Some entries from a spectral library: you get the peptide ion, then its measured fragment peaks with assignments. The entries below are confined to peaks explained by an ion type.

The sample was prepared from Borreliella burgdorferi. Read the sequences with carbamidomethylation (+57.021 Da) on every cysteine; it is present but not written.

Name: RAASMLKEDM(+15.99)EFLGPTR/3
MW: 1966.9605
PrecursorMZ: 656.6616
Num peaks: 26
120.081 24 imm(F)
175.119 20 y1
373.221 13 y3
386.215 12 b4
413.215 14 y4-NH3
430.242 74 y4
435.237 17 b8-H2O(2+)
444.243 20 b8(2+)
489.261 18 a5
501.757 19 b9(2+)
517.256 46 b5
543.326 58 y5
602.346 51 a6
630.340 100 b6
635.333 39 prec-CH4SO(3+)
650.992 14 prec-NH3(3+)
690.395 58 y6
758.435 31 b7
819.437 49 y7
902.474 34 y8-CH4SO
966.472 23 y8
1017.502 53 y9-CH4SO
1081.499 18 y9
1146.544 43 y10-CH4SO
1210.542 15 y10
1274.642 12 y11-CH4SO
Reliability: secure, 99%